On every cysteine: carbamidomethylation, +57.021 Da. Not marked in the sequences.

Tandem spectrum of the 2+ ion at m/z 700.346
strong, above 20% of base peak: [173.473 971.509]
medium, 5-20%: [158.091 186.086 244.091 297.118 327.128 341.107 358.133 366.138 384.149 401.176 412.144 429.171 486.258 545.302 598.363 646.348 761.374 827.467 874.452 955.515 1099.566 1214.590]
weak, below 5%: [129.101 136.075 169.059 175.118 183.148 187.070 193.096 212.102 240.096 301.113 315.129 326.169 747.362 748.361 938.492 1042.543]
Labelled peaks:
158.091: a2
169.059: b2-NH3
175.118: y1
186.086: b2
187.070: AD internal
244.091: ADG internal
301.113: b3
315.129: ADGA internal
326.169: PLD internal
341.107: b4-NH3
358.133: b4
401.176: a5
412.144: b5-NH3
429.171: b5
486.258: y9++
545.302: y5
646.348: y6
761.374: y7
874.452: y8
971.509: y9
1042.543: y10
1099.566: y11
1214.590: y12
Candidate: NADGAPLDTPTTAR
Chance of being right: 99%
Modifications: none
Formula: C57H94N18O23
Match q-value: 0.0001

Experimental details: The origin of the sample is Labeo rohita. Sample details: material: intestine tissue; treatment: vehicle (PBS injection); time: 48 hours post infection. Peptides were produced with trypsin as the protease. Acquisition details: instrument Orbitrap Fusion, fragmentation HCD.